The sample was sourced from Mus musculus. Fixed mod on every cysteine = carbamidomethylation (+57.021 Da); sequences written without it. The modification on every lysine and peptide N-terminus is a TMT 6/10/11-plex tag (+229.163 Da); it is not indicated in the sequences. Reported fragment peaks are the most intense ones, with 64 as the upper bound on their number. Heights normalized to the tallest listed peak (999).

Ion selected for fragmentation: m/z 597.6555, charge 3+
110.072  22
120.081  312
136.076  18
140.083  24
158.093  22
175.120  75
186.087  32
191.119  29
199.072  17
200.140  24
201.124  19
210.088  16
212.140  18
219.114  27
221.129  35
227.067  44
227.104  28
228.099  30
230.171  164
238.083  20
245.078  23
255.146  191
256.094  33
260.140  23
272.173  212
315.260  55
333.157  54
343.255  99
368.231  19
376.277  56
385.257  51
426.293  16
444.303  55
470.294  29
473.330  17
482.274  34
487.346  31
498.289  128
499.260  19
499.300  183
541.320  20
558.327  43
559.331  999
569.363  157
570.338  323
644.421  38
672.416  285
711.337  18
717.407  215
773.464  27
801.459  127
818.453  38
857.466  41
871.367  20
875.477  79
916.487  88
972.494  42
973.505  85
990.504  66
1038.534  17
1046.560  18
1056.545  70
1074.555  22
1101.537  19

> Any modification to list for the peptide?
Yes, the peptide is modified: deamidation on N6.

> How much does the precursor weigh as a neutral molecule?
1789.945 Da, i.e. (m/z − 1.00728) × 3.

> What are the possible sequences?
ITDIEN(deam)GTFANIPR
Certainty: near certain, 99%
Lower-ranked matches: n/a

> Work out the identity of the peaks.
* 559.331 = b_3
* 570.338 = y_5
* 120.081 = Imm-F
* 672.416 = b_4
* 717.407 = y_6
* 272.173 = y_2
* 255.146 = y_2-17
* 499.300 = y_4
* 230.171 = tag ion
* 801.459 = b_5
* 343.255 = b_1
* 916.487 = b_6
* 973.505 = b_7
* 875.477 = y_8
* 175.120 = y_1
* 1056.545 = b_8-18
* 990.504 = y_9
* 315.260 = a_1
* 444.303 = b_2
* 333.157 = int. FAN
* 385.257 = y_3
* 227.067 = int. EN(deam)-18
* 972.494 = y_9-18
* 857.466 = y_8-18
* 644.421 = a_4
* 818.453 = y_7
* 482.274 = y_4-17
* 186.087 = int. AN
* 191.119 = int. FA-28
* 219.114 = int. FA
* 773.464 = a_5
* 245.078 = int. EN(deam)
* 1074.555 = b_8
* 158.093 = y_1-17
* 541.320 = b_3-18
* 1101.537 = y_10-18
* 368.231 = y_3-17
* 1046.560 = a_8
* 426.293 = b_2-18

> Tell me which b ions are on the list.
b1, b2, b3, b4, b5, b6, b7 and b8.

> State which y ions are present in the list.
y1, y2, y3, y4, y5, y6, y7, y8 and y9.